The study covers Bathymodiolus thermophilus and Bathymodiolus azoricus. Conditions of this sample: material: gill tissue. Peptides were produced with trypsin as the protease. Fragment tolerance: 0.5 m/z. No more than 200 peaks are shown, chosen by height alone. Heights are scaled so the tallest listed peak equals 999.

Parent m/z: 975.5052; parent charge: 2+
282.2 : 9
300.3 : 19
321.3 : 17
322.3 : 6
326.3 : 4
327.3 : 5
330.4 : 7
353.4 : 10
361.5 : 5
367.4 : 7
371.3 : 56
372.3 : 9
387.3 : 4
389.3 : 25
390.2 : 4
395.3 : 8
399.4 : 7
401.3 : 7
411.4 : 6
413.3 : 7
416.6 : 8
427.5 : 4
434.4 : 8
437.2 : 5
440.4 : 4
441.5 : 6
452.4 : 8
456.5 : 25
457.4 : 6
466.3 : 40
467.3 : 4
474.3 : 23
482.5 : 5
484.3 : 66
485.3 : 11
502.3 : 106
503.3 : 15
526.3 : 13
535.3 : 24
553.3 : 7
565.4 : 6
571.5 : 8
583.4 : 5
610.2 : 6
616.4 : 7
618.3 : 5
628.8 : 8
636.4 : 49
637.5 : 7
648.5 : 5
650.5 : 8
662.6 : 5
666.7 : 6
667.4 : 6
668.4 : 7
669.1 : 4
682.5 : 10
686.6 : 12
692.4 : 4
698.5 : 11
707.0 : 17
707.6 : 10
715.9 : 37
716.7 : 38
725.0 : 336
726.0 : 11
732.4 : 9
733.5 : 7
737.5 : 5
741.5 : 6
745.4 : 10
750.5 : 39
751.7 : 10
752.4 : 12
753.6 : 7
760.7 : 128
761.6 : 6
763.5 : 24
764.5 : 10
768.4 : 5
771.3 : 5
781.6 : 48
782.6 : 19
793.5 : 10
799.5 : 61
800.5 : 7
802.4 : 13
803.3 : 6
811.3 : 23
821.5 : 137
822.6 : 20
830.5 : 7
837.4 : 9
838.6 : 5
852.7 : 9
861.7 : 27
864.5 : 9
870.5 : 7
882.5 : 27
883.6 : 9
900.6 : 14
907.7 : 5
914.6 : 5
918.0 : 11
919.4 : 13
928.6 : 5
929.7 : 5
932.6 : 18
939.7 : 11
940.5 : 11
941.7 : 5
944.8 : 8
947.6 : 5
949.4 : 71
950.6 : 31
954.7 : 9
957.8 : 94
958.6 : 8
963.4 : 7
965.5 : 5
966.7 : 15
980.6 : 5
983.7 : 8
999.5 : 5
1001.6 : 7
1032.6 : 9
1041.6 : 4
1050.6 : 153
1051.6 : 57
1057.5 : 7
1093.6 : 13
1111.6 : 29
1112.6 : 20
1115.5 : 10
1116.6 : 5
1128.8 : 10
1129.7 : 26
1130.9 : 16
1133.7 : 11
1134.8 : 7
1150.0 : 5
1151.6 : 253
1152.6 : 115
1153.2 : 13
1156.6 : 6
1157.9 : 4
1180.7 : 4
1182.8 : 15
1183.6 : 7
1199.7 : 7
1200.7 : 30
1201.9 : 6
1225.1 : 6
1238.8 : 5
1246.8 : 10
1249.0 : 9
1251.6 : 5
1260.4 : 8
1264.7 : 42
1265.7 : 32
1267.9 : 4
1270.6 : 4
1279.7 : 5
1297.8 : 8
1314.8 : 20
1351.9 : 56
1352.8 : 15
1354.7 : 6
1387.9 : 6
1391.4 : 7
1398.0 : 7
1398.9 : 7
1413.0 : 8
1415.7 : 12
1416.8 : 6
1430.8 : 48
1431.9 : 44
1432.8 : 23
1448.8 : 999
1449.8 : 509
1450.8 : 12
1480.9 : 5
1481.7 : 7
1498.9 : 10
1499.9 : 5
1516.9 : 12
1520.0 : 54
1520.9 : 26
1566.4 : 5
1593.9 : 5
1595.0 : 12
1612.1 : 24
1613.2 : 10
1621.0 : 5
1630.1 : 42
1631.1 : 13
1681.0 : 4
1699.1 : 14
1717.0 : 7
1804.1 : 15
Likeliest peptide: IDTTAPSLTTQANTTLSSK
Probability correct: 0.99
Alternative assignments: nothing close
PTMs: none | Calculated monoisotopic mass: 1948.9953 Da | Precursor mass error: +0.3 ppm | Bonds covered: 13 of 18 | Measured neutral mass: 1948.996 Da | Residues the ladder does not order: I1-D2, T10-Q11, T15-L16, S17-K19
Peak annotations:
474.3  a5
484.3  b5-H2O
485.3  b5-H2O isotope
502.3  b5
503.3  b5 isotope
535.3  y5
636.4  y6
637.5  y6 isotope
715.9  y14-H2O++
725.0  y14++
750.5  y7
751.7  y7 isotope
760.7  y15++
781.6  b8-H2O
782.6  b8-H2O isotope
799.5  b8
800.5  b8 isotope
811.3  y16++
821.5  y8
822.6  y8 isotope
861.7  y17++
882.5  b9-H2O
883.6  b9-H2O isotope
1050.6  y10
1051.6  y10 isotope
1111.6  b11-H2O
1129.7  b11
1151.6  y11
1152.6  y11 isotope
1200.7  b12
1201.9  b12 isotope
1264.7  y12
1265.7  y12 isotope
1314.8  b13
1351.9  y13
1352.8  y13 isotope
1430.8  y14-H2O
1448.8  y14
1449.8  y14 isotope
1520.0  y15
1520.9  y15 isotope
1630.1  b16
1631.1  b16 isotope